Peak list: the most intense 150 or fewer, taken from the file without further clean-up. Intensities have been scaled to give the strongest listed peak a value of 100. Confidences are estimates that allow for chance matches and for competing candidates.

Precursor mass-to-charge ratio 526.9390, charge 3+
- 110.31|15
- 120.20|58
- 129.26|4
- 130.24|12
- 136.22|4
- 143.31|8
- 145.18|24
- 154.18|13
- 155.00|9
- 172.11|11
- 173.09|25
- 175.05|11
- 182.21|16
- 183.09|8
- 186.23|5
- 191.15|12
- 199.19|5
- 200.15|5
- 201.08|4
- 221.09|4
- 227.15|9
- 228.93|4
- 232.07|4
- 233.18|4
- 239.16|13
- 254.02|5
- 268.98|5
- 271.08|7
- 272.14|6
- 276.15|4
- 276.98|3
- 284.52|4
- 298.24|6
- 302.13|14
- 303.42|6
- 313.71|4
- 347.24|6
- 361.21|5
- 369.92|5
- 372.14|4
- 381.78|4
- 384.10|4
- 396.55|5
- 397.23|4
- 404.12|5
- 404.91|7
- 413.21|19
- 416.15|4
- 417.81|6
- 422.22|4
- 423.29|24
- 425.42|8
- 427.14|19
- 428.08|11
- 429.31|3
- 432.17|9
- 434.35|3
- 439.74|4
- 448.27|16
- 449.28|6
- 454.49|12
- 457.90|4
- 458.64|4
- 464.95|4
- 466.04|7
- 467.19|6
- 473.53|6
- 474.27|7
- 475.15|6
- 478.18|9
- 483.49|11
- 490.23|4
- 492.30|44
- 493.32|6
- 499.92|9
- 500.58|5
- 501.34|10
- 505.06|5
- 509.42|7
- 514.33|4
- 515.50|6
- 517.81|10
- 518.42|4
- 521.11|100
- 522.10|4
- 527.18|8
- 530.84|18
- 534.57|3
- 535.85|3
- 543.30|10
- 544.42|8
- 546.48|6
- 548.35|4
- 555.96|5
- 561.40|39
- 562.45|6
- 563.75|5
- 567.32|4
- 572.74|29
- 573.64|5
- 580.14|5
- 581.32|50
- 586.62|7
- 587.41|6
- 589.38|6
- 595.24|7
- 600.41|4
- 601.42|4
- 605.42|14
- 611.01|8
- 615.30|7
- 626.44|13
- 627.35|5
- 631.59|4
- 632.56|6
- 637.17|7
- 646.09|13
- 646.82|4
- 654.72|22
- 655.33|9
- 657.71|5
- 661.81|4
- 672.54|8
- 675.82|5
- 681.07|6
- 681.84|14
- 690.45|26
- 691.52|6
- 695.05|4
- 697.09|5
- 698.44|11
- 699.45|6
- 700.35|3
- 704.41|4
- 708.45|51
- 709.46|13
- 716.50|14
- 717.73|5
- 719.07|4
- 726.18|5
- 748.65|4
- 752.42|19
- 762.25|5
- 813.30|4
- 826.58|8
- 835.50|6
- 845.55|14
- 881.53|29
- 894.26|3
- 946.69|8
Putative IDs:
#1 QAAFTNTHFLTATR | 99%
Modified residues: none | Theoretical neutral mass: 1577.7950 Da | Precursor mass error: +0.1 ppm | Intensity explained: 34% | Cleavages seen: 11 of 13 | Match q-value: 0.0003 | Observed mass: 1577.795 Da | Order not shown by the fragments: Q1-A3
Fragment annotation: 110.31 -> H immonium; 120.20 -> F immonium; 172.11 -> a2; 175.05 -> y1; 182.21 -> b2-18; 276.15 -> y2; 347.24 -> y3; 423.29 -> y7(2+); 448.27 -> y4; 449.28 -> y4 13C; 521.11 -> p-18(3+); 530.84 -> y9(2+); 543.30 -> y5-18; 561.40 -> y5; 562.45 -> y5 13C; 581.32 -> y10(2+); 655.33 -> y11(2+); 690.45 -> y12(2+) or y6-18; 708.45 -> y6; 709.46 -> y6 13C; 845.55 -> y7; 946.69 -> y8

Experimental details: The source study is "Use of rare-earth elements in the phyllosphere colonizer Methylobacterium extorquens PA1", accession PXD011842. Sample species: Methylorubrum extorquens PA1. Conditions of this sample: strain: PA1; material: bacterial cells. Protease for the digest: trypsin. Spectra from Orbitrap Fusion, fragmentation method HCD. The fragment scans are low resolution (about ±0.5 m/z).